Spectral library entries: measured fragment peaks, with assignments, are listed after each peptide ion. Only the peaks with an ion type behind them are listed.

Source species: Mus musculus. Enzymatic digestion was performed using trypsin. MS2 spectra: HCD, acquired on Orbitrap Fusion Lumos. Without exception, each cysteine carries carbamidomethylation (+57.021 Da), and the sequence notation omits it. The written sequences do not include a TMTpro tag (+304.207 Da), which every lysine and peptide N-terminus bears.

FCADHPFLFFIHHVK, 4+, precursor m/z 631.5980
110.071 100 H immonium
120.081 13 F immonium
209.140 11 internal-HV-28
217.134 14 internal-PF-28
237.135 8 internal-HV
245.129 14 internal-PF
275.126 6 internal-HH
305.215 22 intact tag
344.228 34 y3^2+
358.212 11 internal-PFL
412.758 14 y4^2+
451.321 65 y1
452.284 9 b1
468.223 23 b5^2+
505.282 6 internal-PFLF
550.390 51 y2
590.284 25 b7^2+
612.314 7 b2
616.368 7 y7^2+
646.826 30 b8^2+
652.351 9 internal-PFLFF
672.910 9 y8^2+
683.351 8 b3
687.449 31 y3
720.359 36 b9^2+
746.446 10 y9^2+
793.895 28 b10^2+
794.971 15 y10^2+
798.379 67 b4
824.509 18 y4
850.438 8 b11^2+
907.444 10 a5
935.439 24 b5
Est. probability: 0.99

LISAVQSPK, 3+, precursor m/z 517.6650
101.071 10 Q immonium
157.097 5 internal-SP-28
185.092 3 internal-SP
188.103 4 internal-QS-28
198.088 5 internal-QS-18
216.098 6 internal-QS
228.134 8 internal-VQ
274.690 55 y2^2+
305.215 17 intact tag
318.206 3 y3^2+
373.231 4 y4-18^2+
390.304 8 a1
418.299 36 b1
451.320 55 y1
531.383 23 b2
548.374 95 y2
600.406 38 b3-18
617.395 4 y3-18
618.416 45 b3
635.406 30 y3
661.458 11 a4
671.442 23 b4-18
689.453 100 b4
745.454 4 y4-18
746.438 9 y4-17
760.526 5 a5
763.465 5 y4
788.522 33 b5
916.579 5 b6
Est. probability: 0.99